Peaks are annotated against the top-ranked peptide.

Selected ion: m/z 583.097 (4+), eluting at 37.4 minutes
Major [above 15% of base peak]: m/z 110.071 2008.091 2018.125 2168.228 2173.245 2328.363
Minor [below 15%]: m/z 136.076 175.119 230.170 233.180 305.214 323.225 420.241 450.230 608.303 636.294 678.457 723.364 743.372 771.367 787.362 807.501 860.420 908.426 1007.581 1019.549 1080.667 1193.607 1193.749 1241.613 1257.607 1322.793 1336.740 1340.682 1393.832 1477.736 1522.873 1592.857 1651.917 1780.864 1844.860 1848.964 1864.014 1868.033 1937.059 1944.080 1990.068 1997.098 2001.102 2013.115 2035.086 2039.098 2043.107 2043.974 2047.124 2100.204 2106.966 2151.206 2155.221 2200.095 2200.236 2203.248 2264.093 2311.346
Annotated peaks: y1 +R = 175.119, y3 +AK(+304.21) = 678.457, y4 +E = 807.501, y6 +AE = 1007.581, y9 +SLE = 1336.740, y11 +QQ = 1592.857, b4 = 1080.667, b5 +L = 1193.749, b6 +E = 1322.793, b7 +A = 1393.832, b8 +E = 1522.873, b9 +E = 1651.917, tag ion = 305.214
Leading candidate: (+304.21)-K(+304.21)QQSLEAEEAK(+304.21)R - highly likely, 90%
PTMs: a TMTpro tag on the N-terminus, a TMTpro tag on K1 and a TMTpro tag on K11 | Theoretical neutral mass: 2328.3583 Da | Bond coverage: 9 of 11 | Source protein: Drebrin (Dbn1, Q07266) | Protein positions: 238-249 | Species: Rattus norvegicus | Precursor neutral mass: 2328.359 Da

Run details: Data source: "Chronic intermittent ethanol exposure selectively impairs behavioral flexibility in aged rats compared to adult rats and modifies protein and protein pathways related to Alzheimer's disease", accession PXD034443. The sample was sourced from Rattus norvegicus. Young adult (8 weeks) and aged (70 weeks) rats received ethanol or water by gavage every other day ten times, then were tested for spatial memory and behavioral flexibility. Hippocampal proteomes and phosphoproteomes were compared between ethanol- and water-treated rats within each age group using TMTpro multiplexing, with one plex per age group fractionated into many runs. Experimental condition: material: hippocampus; time: young adult (8 weeks old at start); tmt mix: ethanol gavage and water gavage rats; fraction: 6. The protease used was trypsin. Measured on Q Exactive HF.